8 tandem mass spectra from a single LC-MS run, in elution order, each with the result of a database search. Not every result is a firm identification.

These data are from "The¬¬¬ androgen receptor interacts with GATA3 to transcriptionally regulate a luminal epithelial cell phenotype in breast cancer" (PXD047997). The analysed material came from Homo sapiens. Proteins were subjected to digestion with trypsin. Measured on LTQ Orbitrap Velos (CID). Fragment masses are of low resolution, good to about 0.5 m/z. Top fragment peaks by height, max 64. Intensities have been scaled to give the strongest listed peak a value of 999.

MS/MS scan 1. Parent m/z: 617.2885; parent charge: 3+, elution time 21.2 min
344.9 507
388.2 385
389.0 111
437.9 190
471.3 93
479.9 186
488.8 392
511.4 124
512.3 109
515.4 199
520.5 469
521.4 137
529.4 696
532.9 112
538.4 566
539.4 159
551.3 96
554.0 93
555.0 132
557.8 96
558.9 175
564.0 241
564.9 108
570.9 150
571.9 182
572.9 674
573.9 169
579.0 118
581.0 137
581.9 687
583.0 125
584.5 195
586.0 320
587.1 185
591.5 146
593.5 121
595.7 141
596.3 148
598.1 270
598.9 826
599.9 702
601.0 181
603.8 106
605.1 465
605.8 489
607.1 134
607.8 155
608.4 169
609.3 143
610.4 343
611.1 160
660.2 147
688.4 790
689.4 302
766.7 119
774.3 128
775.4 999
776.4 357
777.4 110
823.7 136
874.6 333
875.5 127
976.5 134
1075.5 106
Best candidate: ERESSANN(deam)SVSPSESLR 0.60; alternatively ERESSAN(deam)NSVSPSESLR 0.20; alternatively other 0.20
Localization is not certain.
Peak annotations, taking the likeliest candidate:
591.5	y5
688.4	y6
344.9	y6^2
775.4	y7
874.6	y8
437.9	y8^2
595.7	y11^2
660.2	b6
774.3	b7
976.5	b9
488.8	b9^2
1075.5	b10
538.4	b10^2
581.9	b11^2
479.9	b9-H2O^2
572.9	b11-H2O^2
689.4	y6+i
776.4	y7+i
875.5	y8+i

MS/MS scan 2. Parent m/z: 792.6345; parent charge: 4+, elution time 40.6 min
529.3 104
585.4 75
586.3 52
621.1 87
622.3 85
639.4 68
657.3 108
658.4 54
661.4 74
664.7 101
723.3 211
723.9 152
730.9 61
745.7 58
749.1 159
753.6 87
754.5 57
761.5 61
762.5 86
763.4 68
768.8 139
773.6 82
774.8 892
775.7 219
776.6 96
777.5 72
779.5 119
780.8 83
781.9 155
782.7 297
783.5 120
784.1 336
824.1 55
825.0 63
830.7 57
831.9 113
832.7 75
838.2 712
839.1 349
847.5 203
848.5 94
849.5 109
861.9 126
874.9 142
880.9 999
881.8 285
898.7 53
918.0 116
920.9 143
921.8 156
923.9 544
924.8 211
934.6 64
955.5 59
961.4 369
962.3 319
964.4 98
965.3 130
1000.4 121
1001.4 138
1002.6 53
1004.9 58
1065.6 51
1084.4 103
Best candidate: no reliable match

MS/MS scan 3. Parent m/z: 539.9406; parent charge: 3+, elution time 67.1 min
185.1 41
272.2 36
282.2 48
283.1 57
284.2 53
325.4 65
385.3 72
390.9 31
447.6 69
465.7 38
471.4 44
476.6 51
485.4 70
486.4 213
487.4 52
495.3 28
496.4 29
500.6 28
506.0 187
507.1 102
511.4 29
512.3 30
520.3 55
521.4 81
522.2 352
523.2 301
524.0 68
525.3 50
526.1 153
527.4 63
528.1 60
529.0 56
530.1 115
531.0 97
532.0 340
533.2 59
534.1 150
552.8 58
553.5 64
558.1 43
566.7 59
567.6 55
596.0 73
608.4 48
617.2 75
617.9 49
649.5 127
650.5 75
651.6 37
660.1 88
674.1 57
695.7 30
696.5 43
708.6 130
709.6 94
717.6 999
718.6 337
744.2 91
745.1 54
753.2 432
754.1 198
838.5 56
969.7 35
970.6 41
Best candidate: unassigned

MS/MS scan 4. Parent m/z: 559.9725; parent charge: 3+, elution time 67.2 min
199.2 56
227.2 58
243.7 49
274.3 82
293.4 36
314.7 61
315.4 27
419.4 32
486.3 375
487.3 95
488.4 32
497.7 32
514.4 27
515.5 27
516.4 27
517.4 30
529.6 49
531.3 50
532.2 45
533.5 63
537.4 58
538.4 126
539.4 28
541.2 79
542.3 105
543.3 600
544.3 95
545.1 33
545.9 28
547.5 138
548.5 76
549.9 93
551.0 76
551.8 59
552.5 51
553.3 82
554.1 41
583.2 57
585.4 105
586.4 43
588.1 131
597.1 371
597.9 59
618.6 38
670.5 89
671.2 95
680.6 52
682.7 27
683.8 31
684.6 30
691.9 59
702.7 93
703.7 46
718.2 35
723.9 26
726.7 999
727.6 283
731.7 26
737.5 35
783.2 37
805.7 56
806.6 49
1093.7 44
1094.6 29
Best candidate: LISEILSESVVPDVR and a sodium ion in place of a proton (+21.982 Da), position not fixed by the fragments 0.90
Peak annotations:
274.3	y2
486.3	y4
585.4	y5
726.7	y13^2
783.2	y14^2
227.2	b2
1093.7	b10
547.5	b10^2
597.1	b11^2
702.7	b13^2
538.4	b10-H2O^2
588.1	b11-H2O^2
199.2	a2
487.3	y4+i
586.4	y5+i
1094.6	b10+i

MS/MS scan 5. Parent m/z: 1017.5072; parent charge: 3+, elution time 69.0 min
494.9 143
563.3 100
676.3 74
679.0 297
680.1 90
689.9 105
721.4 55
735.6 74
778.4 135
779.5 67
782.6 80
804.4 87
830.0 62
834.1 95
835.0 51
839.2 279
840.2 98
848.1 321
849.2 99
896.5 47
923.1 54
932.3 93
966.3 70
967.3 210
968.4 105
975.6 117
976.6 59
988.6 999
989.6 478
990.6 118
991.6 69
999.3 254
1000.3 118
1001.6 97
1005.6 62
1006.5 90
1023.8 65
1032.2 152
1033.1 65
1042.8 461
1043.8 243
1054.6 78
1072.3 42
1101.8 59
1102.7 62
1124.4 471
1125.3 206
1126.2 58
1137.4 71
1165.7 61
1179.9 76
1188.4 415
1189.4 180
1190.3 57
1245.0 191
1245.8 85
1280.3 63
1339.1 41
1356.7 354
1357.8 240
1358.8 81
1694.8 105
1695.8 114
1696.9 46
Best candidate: unassigned

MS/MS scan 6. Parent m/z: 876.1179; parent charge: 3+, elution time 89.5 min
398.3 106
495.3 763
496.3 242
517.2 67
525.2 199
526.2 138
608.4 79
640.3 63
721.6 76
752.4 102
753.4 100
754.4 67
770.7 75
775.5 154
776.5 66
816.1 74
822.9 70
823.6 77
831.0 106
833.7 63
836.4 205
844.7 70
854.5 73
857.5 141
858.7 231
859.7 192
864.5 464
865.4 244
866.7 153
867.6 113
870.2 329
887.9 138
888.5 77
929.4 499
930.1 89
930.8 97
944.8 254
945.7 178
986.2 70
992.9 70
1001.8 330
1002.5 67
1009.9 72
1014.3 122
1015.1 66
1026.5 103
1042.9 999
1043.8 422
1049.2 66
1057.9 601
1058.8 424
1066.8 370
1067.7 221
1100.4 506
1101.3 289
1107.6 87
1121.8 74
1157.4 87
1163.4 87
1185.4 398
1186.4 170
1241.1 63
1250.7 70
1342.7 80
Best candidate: QEGLDGGLPEEVLFGNLDLLPPPGK plus a sodium ion in place of a proton (+21.982 Da), site not determined 0.90
Peak annotations:
398.3	y4
495.3	y5
608.4	y6
721.6	y7
836.4	y8
816.1	y15^2
929.4	y17^2
1014.3	y19^2
1042.9	y20^2
1100.4	y21^2
1185.4	y23^2
1009.9	b19^2
1066.8	b20^2
1250.7	y12-NH3
525.2	b5-H2O
640.3	b7-NH3
752.4	b8-H2O
870.2	prec-H2O^3
496.3	y5+i

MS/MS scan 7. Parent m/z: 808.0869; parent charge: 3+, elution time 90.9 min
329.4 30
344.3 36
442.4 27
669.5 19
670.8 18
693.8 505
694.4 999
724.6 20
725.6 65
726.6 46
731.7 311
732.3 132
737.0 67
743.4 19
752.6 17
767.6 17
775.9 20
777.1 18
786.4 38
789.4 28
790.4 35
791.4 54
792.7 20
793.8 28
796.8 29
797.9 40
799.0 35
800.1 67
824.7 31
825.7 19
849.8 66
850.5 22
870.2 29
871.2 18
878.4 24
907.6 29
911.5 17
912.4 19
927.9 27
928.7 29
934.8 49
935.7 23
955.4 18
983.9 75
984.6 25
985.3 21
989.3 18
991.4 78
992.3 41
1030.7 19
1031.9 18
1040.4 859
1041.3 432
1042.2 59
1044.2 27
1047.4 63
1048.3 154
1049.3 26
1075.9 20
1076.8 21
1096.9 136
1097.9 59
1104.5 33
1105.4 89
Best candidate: VMIPQDEYPEINFVGLLIGPR + a sodium ion in place of a proton (+21.982 Da) (site open) 0.40; alternatively other 0.60
Peak annotations:
329.4	y3
442.4	y4
725.6	y7
824.7	y8
1040.4	y18^2
1096.9	y19^2
344.3	b3
825.7	y8+i

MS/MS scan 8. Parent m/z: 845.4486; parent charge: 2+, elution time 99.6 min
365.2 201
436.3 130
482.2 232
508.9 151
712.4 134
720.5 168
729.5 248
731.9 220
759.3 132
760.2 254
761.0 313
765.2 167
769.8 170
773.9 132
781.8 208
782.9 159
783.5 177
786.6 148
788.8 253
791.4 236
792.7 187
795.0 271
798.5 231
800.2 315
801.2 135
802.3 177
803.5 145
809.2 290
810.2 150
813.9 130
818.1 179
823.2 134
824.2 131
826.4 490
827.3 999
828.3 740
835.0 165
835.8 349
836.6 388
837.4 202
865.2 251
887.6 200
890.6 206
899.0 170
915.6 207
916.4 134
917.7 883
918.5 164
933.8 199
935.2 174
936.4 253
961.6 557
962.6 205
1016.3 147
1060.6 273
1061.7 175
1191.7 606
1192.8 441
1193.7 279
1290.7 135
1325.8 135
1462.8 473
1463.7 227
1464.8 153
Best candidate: NLN(deam)GVMVAVAELLSMK 0.95
PTMs: deamidation on N3
Mass error: -0.9 ppm
Peak annotations:
365.2	y3
720.5	y6
791.4	y7
890.6	y8
961.6	y9
1060.6	y10
1191.7	y11
1290.7	y12
1462.8	y14
731.9	y14^2
729.5	b7
1325.8	b13
482.2	b5-NH3
712.4	b7-NH3
836.6	prec-H2O^2
962.6	y9+i
1061.7	y10+i
1192.8	y11+i
1463.7	y14+i